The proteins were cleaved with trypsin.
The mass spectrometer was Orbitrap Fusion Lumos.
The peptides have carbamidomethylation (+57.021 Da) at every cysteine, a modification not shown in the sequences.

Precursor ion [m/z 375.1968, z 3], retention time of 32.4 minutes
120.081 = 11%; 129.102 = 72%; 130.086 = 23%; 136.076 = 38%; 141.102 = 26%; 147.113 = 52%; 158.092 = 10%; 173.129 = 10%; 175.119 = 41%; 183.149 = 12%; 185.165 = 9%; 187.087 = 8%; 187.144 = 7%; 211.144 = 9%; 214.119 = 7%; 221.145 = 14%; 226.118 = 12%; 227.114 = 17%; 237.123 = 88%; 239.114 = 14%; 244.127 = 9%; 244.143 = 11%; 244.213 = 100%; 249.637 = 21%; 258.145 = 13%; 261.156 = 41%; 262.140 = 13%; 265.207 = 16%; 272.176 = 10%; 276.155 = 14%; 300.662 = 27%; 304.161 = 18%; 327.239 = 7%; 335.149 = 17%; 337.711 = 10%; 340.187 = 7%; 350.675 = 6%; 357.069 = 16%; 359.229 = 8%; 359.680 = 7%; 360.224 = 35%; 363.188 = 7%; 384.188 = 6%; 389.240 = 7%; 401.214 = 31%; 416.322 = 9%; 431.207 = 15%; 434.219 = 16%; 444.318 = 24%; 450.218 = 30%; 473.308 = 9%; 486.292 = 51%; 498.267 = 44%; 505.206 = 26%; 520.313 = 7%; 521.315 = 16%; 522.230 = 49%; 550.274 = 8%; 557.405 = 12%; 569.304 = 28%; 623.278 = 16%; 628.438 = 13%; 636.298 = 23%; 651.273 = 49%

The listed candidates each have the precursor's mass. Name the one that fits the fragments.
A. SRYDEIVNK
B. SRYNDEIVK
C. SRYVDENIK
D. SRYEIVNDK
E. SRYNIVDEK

Candidate A. Matched b and y ions stand at 7 for A, 2 for B, 2 for C, 3 for D and 3 for E.

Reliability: 0.99
Labelled peaks:
mz,ion
129.102,y1-18
130.086,y1-17
136.076,immonium Y
147.113,y1
227.114,b2-17
244.127,y2-17
244.143,b2
261.156,y2
360.224,y3
473.308,y4
505.206,b4-17
522.230,b4
623.278,a5
651.273,b5